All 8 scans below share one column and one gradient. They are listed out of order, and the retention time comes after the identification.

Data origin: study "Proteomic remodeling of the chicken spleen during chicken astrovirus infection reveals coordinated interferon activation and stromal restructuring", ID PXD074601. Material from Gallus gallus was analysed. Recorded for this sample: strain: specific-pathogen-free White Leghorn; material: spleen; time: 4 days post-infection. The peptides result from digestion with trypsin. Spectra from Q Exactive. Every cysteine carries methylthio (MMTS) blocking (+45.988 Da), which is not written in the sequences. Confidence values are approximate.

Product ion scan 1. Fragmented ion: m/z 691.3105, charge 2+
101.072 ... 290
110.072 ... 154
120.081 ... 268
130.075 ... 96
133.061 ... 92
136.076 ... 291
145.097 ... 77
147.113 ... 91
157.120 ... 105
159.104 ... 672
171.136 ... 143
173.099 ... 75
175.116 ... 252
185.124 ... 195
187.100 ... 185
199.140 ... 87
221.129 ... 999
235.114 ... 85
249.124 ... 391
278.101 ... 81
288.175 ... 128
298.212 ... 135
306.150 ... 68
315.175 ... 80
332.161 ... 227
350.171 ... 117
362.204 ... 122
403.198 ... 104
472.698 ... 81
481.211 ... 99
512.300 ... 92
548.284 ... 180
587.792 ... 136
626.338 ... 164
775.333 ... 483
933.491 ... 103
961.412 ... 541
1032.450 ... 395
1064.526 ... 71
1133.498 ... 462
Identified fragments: 175.116 y1 +R, 626.338 y5, 775.333 y6 +C, 961.412 y7 +W, 481.211 y7++, 1032.450 y8 +A, 1133.498 y9 +T, 249.124 b2 +TF, 350.171 b3 +T, 472.698 y7-NH3++, 332.161 b3-H2O, 403.198 b4-H2O, 221.129 a2, 110.072 imm. H, 120.081 imm. F
Sequence: TFTAWCNSHLR (99%)
tR = 99.7 min

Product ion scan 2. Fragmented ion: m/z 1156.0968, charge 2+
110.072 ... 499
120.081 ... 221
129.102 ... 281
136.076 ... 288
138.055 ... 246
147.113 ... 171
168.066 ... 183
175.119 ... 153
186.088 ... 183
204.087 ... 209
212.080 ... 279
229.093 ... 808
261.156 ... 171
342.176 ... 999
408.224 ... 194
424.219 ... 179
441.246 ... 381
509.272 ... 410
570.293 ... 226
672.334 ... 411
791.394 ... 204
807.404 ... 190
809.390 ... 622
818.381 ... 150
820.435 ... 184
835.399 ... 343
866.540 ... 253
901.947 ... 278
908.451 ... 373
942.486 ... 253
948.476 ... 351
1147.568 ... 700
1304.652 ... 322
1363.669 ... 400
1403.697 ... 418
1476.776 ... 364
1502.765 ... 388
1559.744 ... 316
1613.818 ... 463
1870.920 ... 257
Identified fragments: 147.113 y1 +K, 261.156 y2 +N, 408.224 y3 +F, 509.272 y4 +T, 672.334 y5 +Y, 809.390 y6 +H, 908.451 y7 +V, 1476.776 y12, 1613.818 y13 +H, 1870.920 y15 +EQ, 229.093 b2 +NN, 342.176 b3 +L, 441.246 b4 +V, 570.293 b5 +E, 835.399 b7 +QH, 948.476 b8 +I, 1304.652 b11 +QDI, 820.435 b14++ +VVH, 901.947 b15++ +Y, 129.102 y1-H2O, 791.394 y6-H2O, 424.219 b4-NH3, 818.381 b7-NH3, 807.404 a7, 1147.568 p-NH3++, 110.072 imm. H, 120.081 imm. F, 136.076 imm. Y
Sequence: NNLVEQHIQDIVVHYTFNK (99%)
tR = 129.6 min

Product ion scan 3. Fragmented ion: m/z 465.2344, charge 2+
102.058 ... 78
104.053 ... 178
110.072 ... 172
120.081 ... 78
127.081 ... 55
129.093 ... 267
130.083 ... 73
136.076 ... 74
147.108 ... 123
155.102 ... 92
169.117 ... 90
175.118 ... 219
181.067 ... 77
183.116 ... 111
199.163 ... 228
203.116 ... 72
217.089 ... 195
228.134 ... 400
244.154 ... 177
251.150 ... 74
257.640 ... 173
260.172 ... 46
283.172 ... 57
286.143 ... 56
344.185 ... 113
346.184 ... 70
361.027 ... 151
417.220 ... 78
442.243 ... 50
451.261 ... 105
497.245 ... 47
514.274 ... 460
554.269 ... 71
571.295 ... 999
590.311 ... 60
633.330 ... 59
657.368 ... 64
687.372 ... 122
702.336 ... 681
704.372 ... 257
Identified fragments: 175.118 y1 +R, 346.184 y3 +GN, 417.220 y4 +A, 514.274 y5 +P, 257.640 y5++, 571.295 y6 +G, 702.336 y7 +M, 228.134 b3 +AGV, 497.245 y5-NH3, 554.269 y6-NH3, 104.053 imm. M
Sequence: AGVMGPAGNR (99%)
tR = 27.5 min

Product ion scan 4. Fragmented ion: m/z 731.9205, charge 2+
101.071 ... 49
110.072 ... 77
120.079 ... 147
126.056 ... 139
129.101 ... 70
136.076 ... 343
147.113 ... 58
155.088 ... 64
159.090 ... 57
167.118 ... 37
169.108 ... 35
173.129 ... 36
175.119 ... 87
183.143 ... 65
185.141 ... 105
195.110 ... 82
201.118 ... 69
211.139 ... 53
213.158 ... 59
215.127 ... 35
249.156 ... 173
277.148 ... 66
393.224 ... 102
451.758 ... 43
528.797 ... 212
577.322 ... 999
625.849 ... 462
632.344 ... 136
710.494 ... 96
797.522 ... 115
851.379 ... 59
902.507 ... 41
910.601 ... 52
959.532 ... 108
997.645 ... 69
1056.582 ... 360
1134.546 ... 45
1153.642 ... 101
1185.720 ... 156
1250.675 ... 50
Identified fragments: 175.119 y1 +R, 393.224 y3 +AF, 902.507 y8, 451.758 y8++, 959.532 y9 +G, 1056.582 y10 +P, 528.797 y10++, 1153.642 y11 +P, 577.322 y11++, 625.849 y12++ +P, 213.158 b2 +VL, 120.079 imm. F
Sequence: VLPPPGPALLDAFR (90%)
tR = 142.4 min

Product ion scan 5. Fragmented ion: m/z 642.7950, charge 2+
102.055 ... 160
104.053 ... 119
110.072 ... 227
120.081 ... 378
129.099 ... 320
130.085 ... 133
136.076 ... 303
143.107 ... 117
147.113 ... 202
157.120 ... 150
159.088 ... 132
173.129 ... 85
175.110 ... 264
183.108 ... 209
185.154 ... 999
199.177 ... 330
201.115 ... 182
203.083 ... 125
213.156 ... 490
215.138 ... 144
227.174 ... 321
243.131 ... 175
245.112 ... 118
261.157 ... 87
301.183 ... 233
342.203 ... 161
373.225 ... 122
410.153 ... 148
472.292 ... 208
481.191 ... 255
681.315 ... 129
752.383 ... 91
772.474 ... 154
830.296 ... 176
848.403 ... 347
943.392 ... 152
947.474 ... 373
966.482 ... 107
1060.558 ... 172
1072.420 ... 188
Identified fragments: 147.113 y1 +K, 261.157 y2 +N, 410.153 y3 +C, 481.191 y4 +A, 681.315 y6 +SI, 830.296 y7 +C, 943.392 y8 +L, 1072.420 y9 +E, 213.156 b2 +VL, 342.203 b3 +E, 130.085 y1-NH3, 102.055 imm. E
Sequence: VLELCSIACNK (99%)
tR = 140.9 min

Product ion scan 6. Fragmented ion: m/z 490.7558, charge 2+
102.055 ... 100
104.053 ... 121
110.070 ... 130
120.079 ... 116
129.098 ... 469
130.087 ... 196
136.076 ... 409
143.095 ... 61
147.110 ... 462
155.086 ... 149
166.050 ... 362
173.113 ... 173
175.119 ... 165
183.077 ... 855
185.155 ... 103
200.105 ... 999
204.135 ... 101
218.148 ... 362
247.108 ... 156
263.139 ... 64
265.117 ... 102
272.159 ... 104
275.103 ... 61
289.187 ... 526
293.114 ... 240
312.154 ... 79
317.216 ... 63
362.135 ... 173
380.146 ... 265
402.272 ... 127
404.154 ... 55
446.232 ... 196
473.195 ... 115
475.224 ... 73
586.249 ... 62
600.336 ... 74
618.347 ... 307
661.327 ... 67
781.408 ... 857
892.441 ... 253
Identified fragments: 147.110 y1 +K, 218.148 y2 +A, 289.187 y3 +A, 402.272 y4 +I, 618.347 y6 +ES, 781.408 y7 +Y, 200.105 b2 +AQ, 130.087 y1-NH3, 272.159 y3-NH3, 600.336 y6-H2O, 892.441 y8-NH3, 446.232 y8-H2O++, 183.077 b2-NH3, 265.117 internal YE-CO, 275.103 internal YE-H2O, 293.114 internal YE, 362.135 internal YES-H2O, 380.146 internal YES, 102.055 imm. E, 136.076 imm. Y
Sequence: AQYESIAAK (99%)
tR = 32.2 min

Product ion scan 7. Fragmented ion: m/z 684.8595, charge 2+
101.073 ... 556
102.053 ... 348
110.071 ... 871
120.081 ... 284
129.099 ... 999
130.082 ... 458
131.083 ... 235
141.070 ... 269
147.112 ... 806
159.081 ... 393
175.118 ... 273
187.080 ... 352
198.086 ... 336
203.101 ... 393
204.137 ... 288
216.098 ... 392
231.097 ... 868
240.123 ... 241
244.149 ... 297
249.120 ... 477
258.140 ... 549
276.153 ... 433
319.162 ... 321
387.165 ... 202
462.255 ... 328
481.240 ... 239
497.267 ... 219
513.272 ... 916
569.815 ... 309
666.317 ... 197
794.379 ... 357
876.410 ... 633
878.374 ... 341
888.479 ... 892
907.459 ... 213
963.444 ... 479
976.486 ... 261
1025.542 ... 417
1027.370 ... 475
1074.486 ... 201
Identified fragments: 147.112 y1 +K, 276.153 y2 +E, 462.255 y4 +SV, 888.479 y8, 1025.542 y9 +H, 513.272 y9++, 569.815 y10++ +L, 231.097 b2 +TE, 481.240 b4 +LH, 666.317 b6 +GQ, 794.379 b7 +Q, 907.459 b8 +I, 976.486 b9-H2O, 203.101 a2, 110.071 imm. H
Sequence: TELHGQQISVEK (99%)
tR = 36.5 min

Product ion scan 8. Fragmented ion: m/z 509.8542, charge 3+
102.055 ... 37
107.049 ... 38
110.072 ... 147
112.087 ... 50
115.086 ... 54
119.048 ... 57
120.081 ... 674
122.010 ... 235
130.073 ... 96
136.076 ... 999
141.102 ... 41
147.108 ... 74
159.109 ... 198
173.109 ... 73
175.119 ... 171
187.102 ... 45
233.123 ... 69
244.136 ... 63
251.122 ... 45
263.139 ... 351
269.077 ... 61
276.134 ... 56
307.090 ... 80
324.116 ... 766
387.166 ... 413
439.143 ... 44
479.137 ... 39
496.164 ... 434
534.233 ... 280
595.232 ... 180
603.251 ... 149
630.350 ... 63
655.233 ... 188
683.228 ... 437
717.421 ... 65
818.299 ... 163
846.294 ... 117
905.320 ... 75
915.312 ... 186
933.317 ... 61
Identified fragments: 175.119 y1 +R, 324.116 y2 +C, 439.143 y3 +D, 496.164 y4 +G, 595.232 y5 +V, 387.166 b3 +RDD, 534.233 b4 +F, 683.228 b5 +C, 846.294 b6 +Y, 933.317 b7 +S, 307.090 y2-NH3, 479.137 y4-NH3, 915.312 b7-H2O, 655.233 a5, 818.299 a6, 112.087 imm. R-NH3, 120.081 imm. F, 136.076 imm. Y
Sequence: RDDFCYSVGDCR (99%)
tR = 97.0 min